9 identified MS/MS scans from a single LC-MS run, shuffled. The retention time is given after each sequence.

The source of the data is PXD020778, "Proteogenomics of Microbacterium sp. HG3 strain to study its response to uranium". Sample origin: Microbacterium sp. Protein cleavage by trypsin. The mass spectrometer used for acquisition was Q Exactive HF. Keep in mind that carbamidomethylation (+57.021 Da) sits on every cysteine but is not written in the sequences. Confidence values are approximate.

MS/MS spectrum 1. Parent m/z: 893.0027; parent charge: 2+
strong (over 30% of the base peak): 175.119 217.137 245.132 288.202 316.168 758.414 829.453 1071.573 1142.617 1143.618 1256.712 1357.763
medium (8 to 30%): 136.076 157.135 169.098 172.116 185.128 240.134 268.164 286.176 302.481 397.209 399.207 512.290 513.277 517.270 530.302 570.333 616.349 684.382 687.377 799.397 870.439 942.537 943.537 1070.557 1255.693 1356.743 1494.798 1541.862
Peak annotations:
157.135 internal-IA-CO
175.119 y(1)+
185.128 internal-IA
217.137 a(2)+
245.132 b(2)+
268.164 internal-ALT-H2O
286.176 internal-ALT
288.202 y(2)+
316.168 b(3)+
512.290 b(5)-H2O+
517.270 y(5)+
530.302 b(5)+
616.349 y(6)+
687.377 y(7)+
758.414 y(8)+
829.453 y(9)+
942.537 y(10)+
943.537 y(10)+ 13C
1071.573 y(11)+
1142.617 y(12)+
1143.618 y(12)+ 13C
1255.693 y(13)+
1356.743 y(14)+
Putative peptide: MIALTLAEIAAAVGGDLR (very high, 99%)
Elution time: 134.3 minutes

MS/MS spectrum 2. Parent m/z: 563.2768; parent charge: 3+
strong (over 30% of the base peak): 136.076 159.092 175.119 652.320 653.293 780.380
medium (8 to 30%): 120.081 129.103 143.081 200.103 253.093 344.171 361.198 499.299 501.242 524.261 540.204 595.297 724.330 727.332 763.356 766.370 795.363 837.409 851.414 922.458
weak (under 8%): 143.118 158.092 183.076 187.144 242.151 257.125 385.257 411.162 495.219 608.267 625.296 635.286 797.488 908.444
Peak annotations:
136.076 imm. Y
143.081 internal-AA
158.092 y(1)-NH3+
159.092 imm. W
175.119 y(1)+
200.103 internal-AQ
253.093 internal-HD
257.125 internal-AQG
344.171 y(2)-NH3+
361.198 y(2)+
411.162 b(4)+
495.219 internal-HDEL
524.261 y(3)+
540.204 b(5)+
595.297 y(4)+
625.296 a(6)+
652.320 y(5)+
653.293 b(6)+
763.356 y(6)-NH3+
766.370 b(7)+
780.380 y(6)+
837.409 b(8)+
851.414 y(7)+
908.444 b(9)+
922.458 y(8)+
Putative peptide: GTHDELIAAQGAYWR (very high, 99%)
Elution time: 51.9 minutes

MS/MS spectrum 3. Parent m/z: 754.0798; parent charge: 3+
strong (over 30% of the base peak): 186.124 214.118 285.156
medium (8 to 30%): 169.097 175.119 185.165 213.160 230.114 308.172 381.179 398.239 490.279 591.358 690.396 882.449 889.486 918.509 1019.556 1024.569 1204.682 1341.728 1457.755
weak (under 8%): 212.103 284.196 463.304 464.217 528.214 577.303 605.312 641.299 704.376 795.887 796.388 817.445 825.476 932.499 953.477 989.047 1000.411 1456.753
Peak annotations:
175.119 y(1)+
185.165 internal-IV-CO
186.124 a(2)+
213.160 internal-IV
214.118 b(2)+
284.196 internal-VAI
285.156 b(3)+
308.172 internal-VAH
398.239 b(4)+
490.279 y(4)+
605.312 y(5)+
704.376 y(6)+
918.509 y(8)+
1019.556 y(9)+
1204.682 y(11)+
1341.728 y(12)+
1456.753 y(13)+
1457.755 y(13)+ 13C
Putative peptide: NVAIVAHVDHGKTTLVDAMLR (very high, 99%)
Elution time: 52.4 minutes

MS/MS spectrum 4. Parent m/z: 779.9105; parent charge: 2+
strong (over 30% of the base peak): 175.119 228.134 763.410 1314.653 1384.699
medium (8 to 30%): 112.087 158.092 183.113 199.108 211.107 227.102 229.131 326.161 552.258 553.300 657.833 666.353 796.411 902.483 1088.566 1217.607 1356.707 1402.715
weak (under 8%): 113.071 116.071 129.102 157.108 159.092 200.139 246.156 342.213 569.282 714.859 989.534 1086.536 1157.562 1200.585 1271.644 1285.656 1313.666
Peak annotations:
112.087 imm. R-NH3
157.108 y(1)-H2O+
158.092 y(1)-NH3+
159.092 imm. W
175.119 y(1)+
199.108 internal-PE-CO
200.139 a(2)+
211.107 b(2)-NH3+
227.102 internal-PE
228.134 b(2)+
229.131 y(2)-NH3+
246.156 y(2)+
342.213 y(3)-NH3+
553.300 y(9)++
569.282 internal-PEWR
657.833 y(11)-NH3++
666.353 y(6)+
714.859 y(12)-NH3++
763.410 y(7)+
796.411 b(6)+
902.483 y(8)-NH3+
1088.566 y(9)-NH3+
1200.585 b(10)+
1217.607 y(10)-NH3+
1313.666 b(11)+
1314.653 y(11)-NH3+
1356.707 a(12)+
1384.699 b(12)+
Putative peptide: LNPEWRPGSYLAR (very high, 99%)
Elution time: 47.9 minutes

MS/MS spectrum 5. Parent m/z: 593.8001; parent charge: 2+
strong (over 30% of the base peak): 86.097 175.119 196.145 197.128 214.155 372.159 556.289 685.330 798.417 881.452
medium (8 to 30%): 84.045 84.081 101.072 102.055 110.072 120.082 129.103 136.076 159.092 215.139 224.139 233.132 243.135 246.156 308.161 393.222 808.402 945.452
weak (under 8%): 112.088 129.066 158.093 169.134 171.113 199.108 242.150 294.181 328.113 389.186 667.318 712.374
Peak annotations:
84.045 imm. E-H2O
86.097 imm. L/I
101.072 a(1)+
102.055 imm. E
112.088 imm. R-NH3
120.082 imm. F
136.076 imm. Y
158.093 y(1)-NH3+
175.119 y(1)+
214.155 a(2)+
215.139 internal-IE-CO
224.139 b(2)-H2O+
242.150 b(2)+
243.135 internal-IE
246.156 y(2)+
372.159 b(3)-NH3+
389.186 b(3)+
393.222 y(3)+
556.289 y(4)+
667.318 y(5)-H2O+
685.330 y(5)+
798.417 y(6)+
881.452 y(7)-CH4SO+
945.452 y(7)+
Putative peptide: QLM[Oxidation]IEYFAR (very high, 99%)
Elution time: 62.9 minutes

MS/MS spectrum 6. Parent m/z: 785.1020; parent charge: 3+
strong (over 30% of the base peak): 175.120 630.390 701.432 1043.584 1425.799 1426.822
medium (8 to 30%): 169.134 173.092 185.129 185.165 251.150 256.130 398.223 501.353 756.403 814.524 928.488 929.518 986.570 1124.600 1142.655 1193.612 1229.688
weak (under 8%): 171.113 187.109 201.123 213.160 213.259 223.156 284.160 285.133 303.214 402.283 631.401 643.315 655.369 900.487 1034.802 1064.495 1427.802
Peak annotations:
173.092 b(2)+
175.120 y(1)+
185.129 internal-LA
187.109 internal-VS
201.123 internal-SL
223.156 internal-HL-CO
251.150 internal-HL
256.130 b(3)-H2O+
284.160 internal-PVS
285.133 internal-FH
303.214 y(2)+
402.283 y(3)+
501.353 y(4)+
630.390 y(5)+
701.432 y(6)+
814.524 y(7)+
928.488 b(9)+
986.570 y(9)+
1043.584 y(10)+
1124.600 b(11)+
1142.655 y(11)+
1229.688 y(12)+
1425.799 y(14)+
Putative peptide: ATTGSLFHLPVSVGGDLAEVVKR (very high, 99%)
Elution time: 82.5 minutes

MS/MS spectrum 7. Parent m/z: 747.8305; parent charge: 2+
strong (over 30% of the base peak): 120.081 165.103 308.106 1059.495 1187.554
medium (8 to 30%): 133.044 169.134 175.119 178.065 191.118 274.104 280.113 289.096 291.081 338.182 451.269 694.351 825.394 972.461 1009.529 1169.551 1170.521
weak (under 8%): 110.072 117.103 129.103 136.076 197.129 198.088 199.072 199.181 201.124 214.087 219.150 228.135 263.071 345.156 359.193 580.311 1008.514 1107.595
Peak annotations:
120.081 imm. F
133.044 imm. C(cam)
136.076 imm. Y
175.119 y(1)+
280.113 a(2)+
289.096 internal-CQ
308.106 b(2)+
338.182 y(2)+
451.269 y(3)+
580.311 y(4)+
694.351 y(5)+
825.394 y(6)+
972.461 y(7)+
1059.495 y(8)+
1169.551 y(9)-H2O+
1170.521 y(9)-NH3+
1187.554 y(9)+
Putative peptide: FCQSFMNELYR (very high, 99%)
Elution time: 71.7 minutes

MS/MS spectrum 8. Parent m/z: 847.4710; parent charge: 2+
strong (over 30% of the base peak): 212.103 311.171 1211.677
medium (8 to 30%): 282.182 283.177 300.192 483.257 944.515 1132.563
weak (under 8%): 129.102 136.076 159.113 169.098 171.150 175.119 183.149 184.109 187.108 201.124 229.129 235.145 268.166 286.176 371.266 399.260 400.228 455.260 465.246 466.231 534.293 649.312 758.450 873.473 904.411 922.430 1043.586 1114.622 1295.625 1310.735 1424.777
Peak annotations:
169.098 internal-AP
175.119 y(1)+
184.109 internal-PN-CO
201.124 internal-VT
212.103 internal-PN
268.166 internal-VPA
286.176 internal-TAL
311.171 internal-PNV
455.260 a(5)+
465.246 b(5)-H2O+
466.231 b(5)-NH3+
483.257 b(5)+
758.450 y(7)+
873.473 y(8)+
944.515 y(9)+
1043.586 y(10)+
1114.622 y(11)+
1211.677 y(12)+
1310.735 y(13)+
1424.777 y(14)+
Putative peptide: TAPNVPAVADAVTALQR (high, 90%)
Elution time: 76.6 minutes

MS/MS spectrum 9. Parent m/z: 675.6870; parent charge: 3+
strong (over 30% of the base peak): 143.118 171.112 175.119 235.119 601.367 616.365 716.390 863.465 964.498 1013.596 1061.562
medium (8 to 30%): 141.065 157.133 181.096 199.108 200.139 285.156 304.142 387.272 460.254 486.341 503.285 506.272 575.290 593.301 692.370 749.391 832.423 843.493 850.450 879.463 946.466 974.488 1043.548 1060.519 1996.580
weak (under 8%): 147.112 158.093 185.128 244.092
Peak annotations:
157.133 internal-AI-CO
158.093 y(1)-NH3+
171.112 internal-PT-CO
175.119 y(1)+
181.096 internal-PT-H2O
185.128 internal-AI
199.108 internal-PT
235.119 b(2)+
304.142 b(3)-H2O+
387.272 y(3)+
486.341 y(4)+
506.272 b(5)+
575.290 b(6)-H2O+
593.301 b(6)+
601.367 y(5)+
692.370 b(7)+
716.390 y(6)+
749.391 b(8)+
832.423 b(9)-H2O+
850.450 b(9)+
863.465 y(7)+
946.466 b(10)-H2O+
964.498 b(10)+
1061.562 y(9)+
Putative peptide: HPSAISVGTNPTFDDVLVR (very high, 99%)
Elution time: 64.4 minutes